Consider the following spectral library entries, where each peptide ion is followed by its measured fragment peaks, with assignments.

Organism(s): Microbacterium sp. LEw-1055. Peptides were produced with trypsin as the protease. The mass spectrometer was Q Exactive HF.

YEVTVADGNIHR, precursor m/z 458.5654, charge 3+
136.076   100 imm. Y
173.128   42 int VT-CO
265.118   26 a2
175.120   24 y1
782.389   20 y7
201.123   19 int VT
596.323   17 y5
293.113   16 b2
110.072   11 imm. H
183.113   11 int VT-H2O
711.353   11 y6
128.107   5
214.226   5
312.180   4 y2
119.049   4
982.499   4 y9
881.453   4 y8
101.072   3
157.134   3
202.086   3
P(correct): 99%

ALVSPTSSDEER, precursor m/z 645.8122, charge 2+
185.128   100 b2
157.134   84 a2
920.394   46 y8
1007.427   34 y9
187.107   23 int VS
175.119   18 y1
823.354   14
722.296   10 y6
284.197   10 b3
433.206   9 y3
213.489   8
157.097   8
304.160   7 y2
371.226   6 b4
1132.984   6
P(correct): 99%

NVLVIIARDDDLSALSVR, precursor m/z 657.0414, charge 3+
186.124   100 a2
214.119   43 b2
327.203   26 b3
141.103   22
175.119   22 y1
213.160   19 int VL
169.098   19 int SV-H2O
185.166   19 int VL-CO
745.454   12 y7
1011.550   8
313.115   4
860.487   4 y8
326.244   3 int LVI
1090.529   3 y10
329.195   3
633.375   3
632.375   3 y6
159.113   3 int SV-CO
898.459   3
187.110   3 int SV
361.219   3 y3
474.300   3 y4
344.192   3 y3-NH3
878.498   2 y16++
157.133   2
257.161   2 y2-NH3
P(correct): 99%

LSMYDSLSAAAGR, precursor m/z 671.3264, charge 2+
345.212   100
104.053   82 imm. M
847.422   47 y9
532.282   44 y6
732.402   38 y8
201.123   20 b2
136.076   19 imm. Y
213.635   19
175.120   18 y1
120.081   17
256.166   15
143.081   14 int AA
129.102   14
327.202   12
115.087   12 int AA-CO
147.112   12
1010.482   12 y10
934.522   11
110.071   11
173.129   11 a2
P(correct): 99%